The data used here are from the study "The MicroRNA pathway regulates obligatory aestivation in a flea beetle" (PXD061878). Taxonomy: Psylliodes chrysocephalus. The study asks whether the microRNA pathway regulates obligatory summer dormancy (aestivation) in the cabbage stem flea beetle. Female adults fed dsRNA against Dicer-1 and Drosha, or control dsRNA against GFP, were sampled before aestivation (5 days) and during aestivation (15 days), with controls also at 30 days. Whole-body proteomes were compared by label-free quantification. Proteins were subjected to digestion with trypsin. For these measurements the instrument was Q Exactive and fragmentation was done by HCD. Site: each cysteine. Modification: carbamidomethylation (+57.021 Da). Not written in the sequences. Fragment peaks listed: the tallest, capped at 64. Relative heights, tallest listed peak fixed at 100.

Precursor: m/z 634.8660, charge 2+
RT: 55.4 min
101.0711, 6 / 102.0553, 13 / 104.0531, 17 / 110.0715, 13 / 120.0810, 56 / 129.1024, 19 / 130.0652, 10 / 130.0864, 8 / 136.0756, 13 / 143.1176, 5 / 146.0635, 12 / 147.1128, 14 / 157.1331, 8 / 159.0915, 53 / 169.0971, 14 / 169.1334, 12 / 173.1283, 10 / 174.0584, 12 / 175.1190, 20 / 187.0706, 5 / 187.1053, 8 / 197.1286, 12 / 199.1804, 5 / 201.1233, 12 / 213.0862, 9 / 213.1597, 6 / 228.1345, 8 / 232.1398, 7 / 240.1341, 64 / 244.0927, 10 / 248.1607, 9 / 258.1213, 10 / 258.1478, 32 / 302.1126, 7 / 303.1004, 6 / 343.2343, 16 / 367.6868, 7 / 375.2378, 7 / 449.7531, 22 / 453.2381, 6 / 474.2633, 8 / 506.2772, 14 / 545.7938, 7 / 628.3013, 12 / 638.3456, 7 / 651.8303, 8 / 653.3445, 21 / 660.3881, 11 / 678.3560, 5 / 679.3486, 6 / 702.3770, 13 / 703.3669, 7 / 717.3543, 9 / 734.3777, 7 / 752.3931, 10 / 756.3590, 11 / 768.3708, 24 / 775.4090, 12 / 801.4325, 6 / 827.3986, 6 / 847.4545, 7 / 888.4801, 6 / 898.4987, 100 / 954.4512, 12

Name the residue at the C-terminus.
That is arginine (R).

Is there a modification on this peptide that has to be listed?
No.

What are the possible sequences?
VSALPVIDIEGR
Estimated confidence: almost certain

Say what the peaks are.
ion	m/z
immonium E	102.0553
b2-H2O+	169.0971
y1+	175.1190
b2+	187.1053
y2+	232.1398
b3-H2O+	240.1341
b3+	258.1478
y8++	449.7531
y4+	474.2633
y6+	702.3770
y8+	898.4987

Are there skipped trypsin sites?
Count: 0.